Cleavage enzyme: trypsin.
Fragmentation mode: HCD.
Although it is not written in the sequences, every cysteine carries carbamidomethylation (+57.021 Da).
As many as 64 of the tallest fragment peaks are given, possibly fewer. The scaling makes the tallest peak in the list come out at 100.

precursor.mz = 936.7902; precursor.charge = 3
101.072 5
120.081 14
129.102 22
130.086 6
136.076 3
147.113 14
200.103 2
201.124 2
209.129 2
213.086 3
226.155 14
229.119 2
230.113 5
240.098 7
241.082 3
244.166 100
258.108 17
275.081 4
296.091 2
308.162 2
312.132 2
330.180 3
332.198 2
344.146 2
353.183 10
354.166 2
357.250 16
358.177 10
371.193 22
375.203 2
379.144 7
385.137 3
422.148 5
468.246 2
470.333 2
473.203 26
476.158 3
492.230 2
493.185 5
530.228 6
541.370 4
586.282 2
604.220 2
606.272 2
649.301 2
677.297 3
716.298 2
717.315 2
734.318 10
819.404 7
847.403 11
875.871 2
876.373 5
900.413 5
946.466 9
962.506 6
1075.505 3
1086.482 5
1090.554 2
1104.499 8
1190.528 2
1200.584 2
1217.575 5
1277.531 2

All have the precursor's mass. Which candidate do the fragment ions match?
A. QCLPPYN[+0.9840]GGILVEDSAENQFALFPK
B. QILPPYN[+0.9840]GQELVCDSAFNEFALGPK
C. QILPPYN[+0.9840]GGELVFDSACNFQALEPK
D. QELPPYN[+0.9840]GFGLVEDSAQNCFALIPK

Final answer: D, QELPPYN[+0.9840]GFGLVEDSAQNCFALIPK. Series b and y, matched ions: 2 for A, 2 for B, 2 for C and 12 for D.

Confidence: confident
What each peak is: 101.072 [a1], 120.081 [Imm-F], 129.102 [y1-H2O], 130.086 [y1-NH3], 136.076 [Imm-Y], 147.113 [y1], 200.103 [AQ internal], 201.124 [VE-CO internal], 226.155 [y2-H2O], 229.119 [VE internal], 230.113 [a2], 240.098 [b2-H2O], 241.082 [b2-NH3], 244.166 [y2], 258.108 [b2], 275.081 [NC internal], 332.198 [FAL internal], 344.146 [VED internal], 353.183 [b3-H2O], 354.166 [b3-NH3], 357.250 [y3], 358.177 [PPY internal], 371.193 [b3], 375.203 [GFGL internal], 379.144 [CFA internal], 422.148 [NCF internal], 468.246 [b4], 470.333 [y4], 473.203 [PPYN[+0.9840] internal], 492.230 [CFAL internal], 493.185 [NCFA internal], 530.228 [PPYN[+0.9840]G internal], 541.370 [y5], 677.297 [PPYN[+0.9840]GF internal], 900.413 [b8], 946.466 [y17-NH3^2], 962.506 [y8], 1086.482 [b10-H2O], 1104.499 [b10], 1217.575 [b11]